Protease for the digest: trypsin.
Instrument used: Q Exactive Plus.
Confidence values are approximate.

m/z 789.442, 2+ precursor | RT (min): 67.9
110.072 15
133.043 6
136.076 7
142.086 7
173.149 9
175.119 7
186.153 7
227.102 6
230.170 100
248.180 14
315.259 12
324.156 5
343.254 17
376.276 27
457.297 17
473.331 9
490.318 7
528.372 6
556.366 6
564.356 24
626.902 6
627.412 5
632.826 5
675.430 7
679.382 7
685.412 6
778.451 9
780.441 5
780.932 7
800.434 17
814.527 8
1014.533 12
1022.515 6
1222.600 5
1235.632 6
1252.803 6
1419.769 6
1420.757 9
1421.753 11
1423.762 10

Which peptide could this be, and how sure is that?
[+229.1629]-LNVEDVDSTK[+229.1629] (99%)

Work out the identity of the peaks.
intact tag (230.170) | a(1) (315.259) | b(1) (343.254) | y(1) (376.276) | b(2) (457.297) | a(3) (528.372) | b(3) (556.366) | y(3) (564.356) | y(4) (679.382) | b(4) (685.412) | y(5) (778.451) | p-H2O++ (780.441) | p-NH3++ (780.932) | b(5) (800.434) | b(7) (1014.533) | y(7) (1022.515) | y(9) (1235.632)

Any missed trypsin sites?
Zero missed sites.

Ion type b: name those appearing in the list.
b1, b2, b3, b4, b5 and b7.

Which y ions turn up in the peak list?
y1, y3, y4, y5, y7 and y9.

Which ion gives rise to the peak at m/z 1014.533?
m/z 1014.533: b(7), the first 7 residues (LNVEDVD), charge 1+.